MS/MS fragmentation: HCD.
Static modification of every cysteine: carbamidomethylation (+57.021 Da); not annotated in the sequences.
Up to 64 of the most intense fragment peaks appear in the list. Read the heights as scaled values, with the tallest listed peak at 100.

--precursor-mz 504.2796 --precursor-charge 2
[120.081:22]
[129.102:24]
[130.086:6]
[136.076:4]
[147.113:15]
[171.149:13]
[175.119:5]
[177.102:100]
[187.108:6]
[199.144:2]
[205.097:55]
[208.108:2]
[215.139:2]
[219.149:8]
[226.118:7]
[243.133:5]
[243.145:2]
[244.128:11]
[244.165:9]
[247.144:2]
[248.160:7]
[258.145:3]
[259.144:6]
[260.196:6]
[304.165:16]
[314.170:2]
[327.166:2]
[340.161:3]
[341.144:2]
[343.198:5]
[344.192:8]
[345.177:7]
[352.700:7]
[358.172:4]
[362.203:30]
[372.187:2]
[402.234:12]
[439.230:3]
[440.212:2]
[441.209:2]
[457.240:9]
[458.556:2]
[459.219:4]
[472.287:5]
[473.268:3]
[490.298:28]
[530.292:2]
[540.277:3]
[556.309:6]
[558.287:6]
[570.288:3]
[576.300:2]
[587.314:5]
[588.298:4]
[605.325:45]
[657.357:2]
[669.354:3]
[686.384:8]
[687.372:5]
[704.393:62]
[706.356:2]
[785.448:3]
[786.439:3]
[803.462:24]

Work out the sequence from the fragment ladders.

From precursor m/z 504.2796 and charge 2+, the neutral mass comes to 1006.545 Da.

We read the y series from the C-terminus, starting from water plus a proton (19.018):
y1 147.113: +128.095 = K
y2 248.160: +101.047 = T
y3 362.203: +114.043 = N
y4 490.298: +128.095 = K
y5 605.325: +115.027 = D
y6 704.393: +99.068 = V
y7 803.462: +99.069 = V
The whole peptide (MH+) lies 204.09 above the last y ion, matching a gap (could be F + G, in either order)

b series (read from the N-terminus; start 1.007, a proton):
b2 205.097: +204.090 = a gap (could be F + G, in either order)
b3 304.165: +99.068 = V

Sequence with mass gaps: [204.090 Da]VVDKNTK.

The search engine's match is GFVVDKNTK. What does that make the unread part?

204.090 Da is GF, whose residues add up to 204.090.
Whole peptide: calculated 1006.545 Da, measured 1006.545.

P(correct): 99%
Fragment assignments: 120.081 -> imm F, 129.102 -> y1-H2O+, 130.086 -> y1-NH3+, 147.113 -> y1+, 171.149 -> internal VV-CO, 177.102 -> a2+, 199.144 -> internal VV, 205.097 -> b2+, 219.149 -> internal FV-CO, 243.145 -> internal KN, 244.128 -> internal DK, 247.144 -> internal FV, 248.160 -> y2+, 304.165 -> b3+, 314.170 -> internal VVD, 343.198 -> internal VDK, 344.192 -> y3-H2O+, 345.177 -> y3-NH3+, 352.700 -> y6++, 358.172 -> internal DKN, 362.203 -> y3+, 372.187 -> b7-NH3++, 402.234 -> y7++, 457.240 -> internal VDKN, 459.219 -> internal DKNT, 472.287 -> y4-H2O+, 473.268 -> y4-NH3+, 490.298 -> y4+, 587.314 -> y5-H2O+, 588.298 -> y5-NH3+, 605.325 -> y5+, 686.384 -> y6-H2O+, 687.372 -> y6-NH3+, 704.393 -> y6+, 785.448 -> y7-H2O+, 786.439 -> y7-NH3+, 803.462 -> y7+